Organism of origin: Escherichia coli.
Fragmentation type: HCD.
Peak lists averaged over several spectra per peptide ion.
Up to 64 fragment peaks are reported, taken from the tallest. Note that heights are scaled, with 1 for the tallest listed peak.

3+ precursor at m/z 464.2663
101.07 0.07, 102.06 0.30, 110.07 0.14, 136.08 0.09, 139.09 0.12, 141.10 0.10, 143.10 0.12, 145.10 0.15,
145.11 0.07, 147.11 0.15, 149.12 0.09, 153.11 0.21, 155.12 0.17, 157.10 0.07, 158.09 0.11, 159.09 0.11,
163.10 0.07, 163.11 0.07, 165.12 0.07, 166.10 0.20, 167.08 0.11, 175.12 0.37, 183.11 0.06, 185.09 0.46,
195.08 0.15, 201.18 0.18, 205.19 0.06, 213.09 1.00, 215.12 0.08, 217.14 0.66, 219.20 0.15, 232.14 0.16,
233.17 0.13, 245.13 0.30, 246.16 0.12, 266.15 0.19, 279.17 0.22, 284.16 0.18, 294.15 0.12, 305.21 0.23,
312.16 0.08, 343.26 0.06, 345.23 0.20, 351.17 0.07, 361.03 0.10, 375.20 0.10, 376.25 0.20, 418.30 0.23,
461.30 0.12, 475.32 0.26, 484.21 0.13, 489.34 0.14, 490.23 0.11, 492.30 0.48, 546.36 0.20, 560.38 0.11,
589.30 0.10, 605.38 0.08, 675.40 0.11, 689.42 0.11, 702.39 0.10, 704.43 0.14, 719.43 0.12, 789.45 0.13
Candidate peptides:
1. [iTRAQ8plex]-ALAEIVDEAR: 0.90
Calculated mass: 1389.7770 Da
Intensity explained: 19%
Cleavages seen: 9 of 9
Taxon: Escherichia coli
Peak identities: {"175.12": "y1", "102.06": "imm(E)", "305.21": "intact tag", "376.25": "b1", "489.34": "b2", "246.16": "y2", "560.38": "b3", "490.23": "y4", "158.09": "y1-NH3", "689.42": "b4", "589.30": "y5", "702.39": "y6", "375.20": "y3"}